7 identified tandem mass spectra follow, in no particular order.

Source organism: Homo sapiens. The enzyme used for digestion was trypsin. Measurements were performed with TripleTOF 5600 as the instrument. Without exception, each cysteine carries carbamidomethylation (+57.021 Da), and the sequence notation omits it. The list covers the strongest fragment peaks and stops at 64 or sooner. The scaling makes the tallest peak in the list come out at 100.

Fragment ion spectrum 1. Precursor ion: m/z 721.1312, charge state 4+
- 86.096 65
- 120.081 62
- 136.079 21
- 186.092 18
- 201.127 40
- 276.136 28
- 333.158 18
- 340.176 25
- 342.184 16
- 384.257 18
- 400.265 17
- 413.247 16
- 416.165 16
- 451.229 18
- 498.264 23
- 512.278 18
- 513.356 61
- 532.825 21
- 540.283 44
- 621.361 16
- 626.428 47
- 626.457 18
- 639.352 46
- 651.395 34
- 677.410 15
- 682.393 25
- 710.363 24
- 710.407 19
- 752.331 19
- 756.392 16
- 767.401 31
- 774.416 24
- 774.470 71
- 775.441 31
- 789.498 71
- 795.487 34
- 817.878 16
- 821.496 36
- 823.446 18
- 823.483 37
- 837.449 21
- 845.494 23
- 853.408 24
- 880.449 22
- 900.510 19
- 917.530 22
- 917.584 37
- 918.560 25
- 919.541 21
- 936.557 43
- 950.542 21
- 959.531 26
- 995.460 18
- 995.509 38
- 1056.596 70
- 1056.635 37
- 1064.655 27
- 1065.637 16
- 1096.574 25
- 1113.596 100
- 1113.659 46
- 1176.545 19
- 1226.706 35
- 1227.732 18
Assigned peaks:
400.265 → y(3)+
513.356 → y(4)+
626.428 → y(5)+
789.498 → y(6)+
532.825 → y(8)++
416.165 → b(4)+
1176.545 → b(20)-NH3++
86.096 → immonium L/I
120.081 → immonium F
Call: APSCLEAFRDPQFQGLFQYLLRPK (prob. 90%)
PTMs: only the fixed ones
Intensity explained: 19%
Organism: Homo sapiens

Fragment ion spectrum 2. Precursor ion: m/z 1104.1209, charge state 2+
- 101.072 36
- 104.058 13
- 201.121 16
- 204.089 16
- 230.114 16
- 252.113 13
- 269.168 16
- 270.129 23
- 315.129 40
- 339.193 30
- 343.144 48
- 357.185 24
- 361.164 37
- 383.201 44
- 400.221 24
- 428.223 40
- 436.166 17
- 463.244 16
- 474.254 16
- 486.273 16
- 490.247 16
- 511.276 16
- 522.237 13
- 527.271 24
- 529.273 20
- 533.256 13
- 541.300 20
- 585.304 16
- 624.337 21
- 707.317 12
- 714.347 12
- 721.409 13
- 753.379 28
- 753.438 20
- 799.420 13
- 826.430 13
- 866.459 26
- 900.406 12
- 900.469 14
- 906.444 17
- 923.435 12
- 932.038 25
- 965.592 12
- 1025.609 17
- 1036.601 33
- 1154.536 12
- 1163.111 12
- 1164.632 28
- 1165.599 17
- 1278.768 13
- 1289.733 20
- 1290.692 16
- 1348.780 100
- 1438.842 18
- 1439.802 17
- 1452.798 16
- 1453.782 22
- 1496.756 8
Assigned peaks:
1025.609 → y(8)+
1289.733 → y(10)+
1452.798 → y(11)+
315.129 → b(4)+
541.300 → b(6)+
101.072 → a(2)+
Call: AGADIIITYYTPQLLQWLK (prob. 90%)
PTMs: none
Intensity explained: 12%
Organism: Homo sapiens

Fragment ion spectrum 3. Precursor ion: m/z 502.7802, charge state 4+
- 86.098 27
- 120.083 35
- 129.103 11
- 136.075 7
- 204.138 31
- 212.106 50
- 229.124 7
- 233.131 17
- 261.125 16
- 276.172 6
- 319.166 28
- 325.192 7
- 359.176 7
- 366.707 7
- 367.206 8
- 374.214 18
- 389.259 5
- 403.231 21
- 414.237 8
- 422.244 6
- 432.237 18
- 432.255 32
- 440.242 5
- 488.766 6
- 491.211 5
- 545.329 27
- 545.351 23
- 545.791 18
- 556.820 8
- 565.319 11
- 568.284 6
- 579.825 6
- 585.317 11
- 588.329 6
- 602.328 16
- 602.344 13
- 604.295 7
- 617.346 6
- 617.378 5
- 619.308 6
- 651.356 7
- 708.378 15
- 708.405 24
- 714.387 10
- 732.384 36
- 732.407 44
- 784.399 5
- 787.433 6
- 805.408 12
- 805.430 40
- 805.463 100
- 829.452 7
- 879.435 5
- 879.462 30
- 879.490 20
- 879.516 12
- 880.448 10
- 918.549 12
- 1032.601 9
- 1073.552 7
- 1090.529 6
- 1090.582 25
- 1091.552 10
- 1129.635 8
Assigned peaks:
204.138 → y(2)+
319.166 → y(3)+
432.237 → y(4)+
545.329 → y(5)+
708.405 → y(6)+
805.430 → y(7)+
403.231 → y(7)++
918.549 → y(8)+
1032.601 → y(9)+
1129.635 → y(10)+
565.319 → y(10)++
276.172 → b(2)+
389.259 → b(3)+
617.378 → b(5)+
732.384 → b(6)+
366.707 → b(6)++
879.462 → b(7)+
440.242 → b(7)++
488.766 → b(8)++
1090.582 → b(9)+
545.791 → b(9)++
602.328 → b(10)++
129.103 → y(1)-H2O+
414.237 → y(4)-H2O+
787.433 → y(7)-H2O+
714.387 → b(6)-H2O+
1073.552 → b(9)-NH3+
212.106 → internal PN
233.131 → internal PY-CO
261.125 → internal PY
325.192 → internal PNL
359.176 → internal FPN
374.214 → internal LPY
422.244 → internal PNLP
86.098 → immonium L/I
120.083 → immonium F
136.075 → immonium Y
Call: FKLDLDFPNLPYLLDGK (prob. 99%)
PTMs: none
Intensity explained: 61%
Organism: Homo sapiens

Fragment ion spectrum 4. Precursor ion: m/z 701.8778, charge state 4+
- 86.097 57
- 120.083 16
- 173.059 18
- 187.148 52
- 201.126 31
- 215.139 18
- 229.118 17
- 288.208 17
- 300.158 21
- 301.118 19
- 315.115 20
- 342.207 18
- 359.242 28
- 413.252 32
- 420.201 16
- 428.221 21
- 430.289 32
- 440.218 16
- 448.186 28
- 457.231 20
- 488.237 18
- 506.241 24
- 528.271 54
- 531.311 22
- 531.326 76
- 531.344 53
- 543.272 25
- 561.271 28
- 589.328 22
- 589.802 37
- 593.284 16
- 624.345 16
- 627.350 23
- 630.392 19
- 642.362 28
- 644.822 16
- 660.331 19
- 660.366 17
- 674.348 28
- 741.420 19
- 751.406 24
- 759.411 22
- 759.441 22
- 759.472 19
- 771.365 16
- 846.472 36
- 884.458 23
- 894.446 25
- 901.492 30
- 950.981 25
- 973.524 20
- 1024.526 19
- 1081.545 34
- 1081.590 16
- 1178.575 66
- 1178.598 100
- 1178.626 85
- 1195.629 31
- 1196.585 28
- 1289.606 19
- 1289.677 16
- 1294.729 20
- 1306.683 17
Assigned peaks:
751.406 → y(6)+
1024.526 → y(8)+
1081.545 → y(9)+
1178.598 → y(10)+
589.802 → y(10)++
1306.683 → y(11)+
215.139 → b(2)+
589.328 → b(6)+
660.366 → b(7)+
759.411 → b(8)+
973.524 → b(10)+
846.472 → y(7)-H2O+
1289.606 → y(11)-NH3+
644.822 → y(11)-H2O++
642.362 → b(7)-H2O+
741.420 → b(8)-H2O+
187.148 → a(2)+
300.158 → internal IDA
315.115 → internal PGC
342.207 → internal DLI
428.221 → internal DAIQ
457.231 → internal DLID
86.097 → immonium L/I
Call: TISSSLAVVDLIDAIQPGCINYDLVK (prob. 90%)
PTMs: only the fixed ones
Intensity explained: 37%
Organism: Homo sapiens

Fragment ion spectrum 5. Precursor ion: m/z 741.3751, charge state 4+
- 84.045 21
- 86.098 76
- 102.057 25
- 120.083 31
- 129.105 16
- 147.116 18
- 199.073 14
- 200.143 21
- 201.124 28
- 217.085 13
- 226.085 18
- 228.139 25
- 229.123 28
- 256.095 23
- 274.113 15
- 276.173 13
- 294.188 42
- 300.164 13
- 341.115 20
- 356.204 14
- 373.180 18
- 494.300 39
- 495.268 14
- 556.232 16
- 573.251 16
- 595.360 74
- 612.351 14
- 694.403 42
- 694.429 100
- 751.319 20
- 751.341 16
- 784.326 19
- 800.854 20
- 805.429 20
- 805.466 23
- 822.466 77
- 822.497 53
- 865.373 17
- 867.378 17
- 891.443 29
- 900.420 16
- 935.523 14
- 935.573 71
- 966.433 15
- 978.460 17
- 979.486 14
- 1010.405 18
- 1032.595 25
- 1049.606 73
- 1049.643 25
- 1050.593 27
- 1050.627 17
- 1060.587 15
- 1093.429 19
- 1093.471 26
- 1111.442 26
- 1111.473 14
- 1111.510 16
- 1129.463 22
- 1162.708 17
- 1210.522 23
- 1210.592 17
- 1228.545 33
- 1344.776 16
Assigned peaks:
494.300 → y(4)+
694.403 → y(6)+
822.466 → y(7)+
935.573 → y(8)+
1049.606 → y(9)+
1129.463 → b(10)+
1228.545 → b(11)+
751.319 → b(14)++
800.854 → b(15)++
865.373 → b(16)++
276.173 → y(2)-H2O+
1344.776 → y(12)-H2O+
226.085 → b(2)-H2O+
341.115 → b(3)-H2O+
784.326 → b(7)-H2O+
1010.405 → b(9)-H2O+
1111.442 → b(10)-H2O+
556.232 → b(10)-H2O++
1210.522 → b(11)-H2O+
102.057 → a(1)+
201.124 → internal TV
84.045 → immonium E-H2O
86.098 → immonium L/I
120.083 → immonium F
Call: ENDEEKGPETVGSEVEALNLQVTSLFK (prob. 90%)
PTMs: none
Intensity explained: 45%
Organism: Homo sapiens

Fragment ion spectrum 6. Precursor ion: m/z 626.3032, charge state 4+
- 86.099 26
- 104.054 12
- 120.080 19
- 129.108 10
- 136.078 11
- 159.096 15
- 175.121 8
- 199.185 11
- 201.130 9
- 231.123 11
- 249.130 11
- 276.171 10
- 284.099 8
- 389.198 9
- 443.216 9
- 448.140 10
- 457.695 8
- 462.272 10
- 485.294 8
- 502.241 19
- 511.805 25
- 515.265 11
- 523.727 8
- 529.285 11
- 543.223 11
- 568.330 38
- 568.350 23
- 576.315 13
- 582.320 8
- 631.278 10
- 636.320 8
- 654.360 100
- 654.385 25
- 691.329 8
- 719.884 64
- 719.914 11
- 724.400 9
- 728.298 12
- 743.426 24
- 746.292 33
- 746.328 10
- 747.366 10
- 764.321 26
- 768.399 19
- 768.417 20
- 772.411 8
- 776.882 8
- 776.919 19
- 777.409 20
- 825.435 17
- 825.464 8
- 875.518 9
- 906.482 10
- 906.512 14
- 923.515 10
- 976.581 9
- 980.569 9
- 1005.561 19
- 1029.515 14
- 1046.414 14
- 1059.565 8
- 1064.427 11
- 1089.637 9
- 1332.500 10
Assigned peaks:
175.121 → y(1)+
923.515 → y(7)+
511.805 → y(8)++
568.330 → y(9)++
654.360 → y(11)++
719.884 → y(12)++
776.919 → y(13)++
764.321 → b(6)+
1064.427 → b(8)+
529.285 → y(4)-NH3+
743.426 → y(6)-NH3+
906.482 → y(7)-NH3+
1005.561 → y(8)-NH3+
768.399 → y(13)-NH3++
502.241 → b(4)-H2O+
631.278 → b(5)-H2O+
746.292 → b(6)-H2O+
1046.414 → b(8)-H2O+
523.727 → b(8)-H2O++
249.130 → a(2)+
276.171 → internal FK
86.099 → immonium L/I
104.054 → immonium M
120.080 → immonium F
136.078 → immonium Y
159.096 → immonium W
Call: EFKDEDWNMGDIVYTLTNRR (prob. 90%)
PTMs: none
Intensity explained: 57%
Organism: Homo sapiens

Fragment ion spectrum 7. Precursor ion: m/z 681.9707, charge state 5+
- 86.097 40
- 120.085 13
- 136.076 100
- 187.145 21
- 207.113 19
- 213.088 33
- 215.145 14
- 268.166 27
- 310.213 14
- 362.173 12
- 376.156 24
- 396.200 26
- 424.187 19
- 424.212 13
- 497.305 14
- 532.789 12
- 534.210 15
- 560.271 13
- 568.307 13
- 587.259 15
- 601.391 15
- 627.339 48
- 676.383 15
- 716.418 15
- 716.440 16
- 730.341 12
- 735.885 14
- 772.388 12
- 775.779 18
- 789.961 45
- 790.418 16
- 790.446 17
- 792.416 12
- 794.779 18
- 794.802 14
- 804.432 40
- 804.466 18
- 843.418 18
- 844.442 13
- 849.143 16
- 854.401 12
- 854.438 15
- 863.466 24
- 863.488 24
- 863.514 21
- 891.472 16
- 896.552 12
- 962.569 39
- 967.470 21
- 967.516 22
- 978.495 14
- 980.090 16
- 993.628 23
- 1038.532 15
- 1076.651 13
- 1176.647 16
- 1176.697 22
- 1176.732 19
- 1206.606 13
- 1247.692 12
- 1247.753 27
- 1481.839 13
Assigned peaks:
187.145 → y(3)++
601.391 → y(5)+
716.418 → y(6)+
863.488 → y(7)+
962.569 → y(8)+
1176.697 → y(10)+
1247.753 → y(11)+
1481.839 → y(13)+
789.961 → y(14)++
980.090 → y(18)++
775.779 → y(22)+++
794.779 → y(23)+++
849.143 → y(24)+++
627.339 → b(6)+
790.418 → b(7)+
310.213 → b(3)-H2O+
772.388 → b(7)-H2O+
843.418 → b(8)-H2O+
268.166 → internal PGI
362.173 → internal VFD
86.097 → immonium L/I
136.076 → immonium Y
Call: LTISPDYAYGATGHPGIIPPHATLVFDVELLK (prob. 90%)
PTMs: none
Intensity explained: 46%